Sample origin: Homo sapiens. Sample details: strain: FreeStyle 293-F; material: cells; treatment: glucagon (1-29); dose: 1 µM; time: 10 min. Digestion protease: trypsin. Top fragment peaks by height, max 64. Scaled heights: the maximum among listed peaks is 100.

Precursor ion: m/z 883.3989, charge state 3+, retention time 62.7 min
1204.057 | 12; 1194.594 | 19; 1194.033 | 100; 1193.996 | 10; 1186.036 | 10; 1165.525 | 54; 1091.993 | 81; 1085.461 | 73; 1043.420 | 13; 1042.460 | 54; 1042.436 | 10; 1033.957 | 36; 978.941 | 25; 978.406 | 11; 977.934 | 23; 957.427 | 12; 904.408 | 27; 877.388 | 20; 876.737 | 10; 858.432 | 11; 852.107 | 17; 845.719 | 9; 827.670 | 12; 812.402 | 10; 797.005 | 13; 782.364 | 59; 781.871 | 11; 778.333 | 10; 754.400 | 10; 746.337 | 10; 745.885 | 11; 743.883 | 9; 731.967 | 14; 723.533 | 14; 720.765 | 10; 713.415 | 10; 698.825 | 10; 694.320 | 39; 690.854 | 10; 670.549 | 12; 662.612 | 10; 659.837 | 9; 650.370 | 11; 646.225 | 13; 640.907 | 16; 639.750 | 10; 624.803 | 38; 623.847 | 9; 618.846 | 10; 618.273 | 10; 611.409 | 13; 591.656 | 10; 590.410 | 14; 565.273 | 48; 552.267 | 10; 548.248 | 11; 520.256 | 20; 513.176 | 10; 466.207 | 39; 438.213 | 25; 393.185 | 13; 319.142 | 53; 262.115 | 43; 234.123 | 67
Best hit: [Carbamidomethyl]-GFGFVEFEDPRDADDAVYELDGK
ID confidence: 40%
Competing matches: -
Observed mass: 2647.175 Da
Assigned peaks: 234.123: a2+; 262.115: b2+; 319.142: b3+; 438.213: a4+; 466.207: b4+; 565.273: b5+; 694.320: b6+; 782.364: y14++; 877.388: parent-H2O+++; 904.408: y16++; 977.934: y17++; 1033.957: y18-NH3++; 1042.460: y18++; 1085.461: b9+; 1091.993: y19++; 1165.525: b20++; 1194.033: y21++